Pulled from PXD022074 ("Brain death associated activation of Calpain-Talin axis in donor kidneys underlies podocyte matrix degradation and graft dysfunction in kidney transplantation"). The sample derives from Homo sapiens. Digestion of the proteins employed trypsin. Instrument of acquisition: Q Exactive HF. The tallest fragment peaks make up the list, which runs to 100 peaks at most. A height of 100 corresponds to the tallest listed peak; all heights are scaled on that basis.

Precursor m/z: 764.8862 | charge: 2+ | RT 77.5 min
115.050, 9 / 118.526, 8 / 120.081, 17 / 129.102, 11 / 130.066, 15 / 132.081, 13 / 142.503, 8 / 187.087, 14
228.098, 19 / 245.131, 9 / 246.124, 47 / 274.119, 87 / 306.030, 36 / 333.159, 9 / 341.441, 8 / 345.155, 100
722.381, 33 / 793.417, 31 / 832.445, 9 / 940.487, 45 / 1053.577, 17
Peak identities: {"internal-GG": 115.050, "imm(F)": 120.081, "y1-H2O+": 129.102, "internal-ML": 245.131, "a2+": 246.124, "b2+": 274.119, "b3+": 345.155, "y7+": 722.381, "y8+": 793.417, "y9+": 940.487, "y10+": 1053.577}
Candidate sequences:
1) SWAMLFASGGFQVK (high)
PTMs: none
Chemical formula: C72H105N17O18S
Error: +2.2 ppm
Organism: Homo sapiens
Order not shown by the fragments: S1-W2, S8-K14